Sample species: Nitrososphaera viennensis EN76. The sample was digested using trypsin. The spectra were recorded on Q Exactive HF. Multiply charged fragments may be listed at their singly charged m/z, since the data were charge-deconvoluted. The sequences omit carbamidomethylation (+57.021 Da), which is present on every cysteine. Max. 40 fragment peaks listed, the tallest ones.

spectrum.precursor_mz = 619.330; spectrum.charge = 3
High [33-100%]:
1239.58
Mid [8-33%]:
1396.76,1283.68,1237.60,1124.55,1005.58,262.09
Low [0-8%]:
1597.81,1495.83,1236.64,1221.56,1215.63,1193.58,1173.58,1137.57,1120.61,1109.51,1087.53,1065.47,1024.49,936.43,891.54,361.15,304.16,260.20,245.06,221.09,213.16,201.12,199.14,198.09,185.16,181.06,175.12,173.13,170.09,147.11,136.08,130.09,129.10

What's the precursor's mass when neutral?
1854.968 Da [(m/z − 1.00728) × 3].

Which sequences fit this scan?
  NM(ox)VVIYDGGPHANLVLK | very strong, 99%

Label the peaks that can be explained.
- 129.10: y1-H2O+
- 130.09: y1-NH3+
- 136.08: immonium Y
- 147.11: y1+
- 198.09: b2-CH4SO+
- 245.06: b2-NH3+
- 260.20: y2+
- 262.09: b2+
- 361.15: b3+
- 891.54: y8+
- 1005.58: y10+
- 1120.61: y11+
- 1283.68: y12+
- 1396.76: y13+
- 1495.83: y14+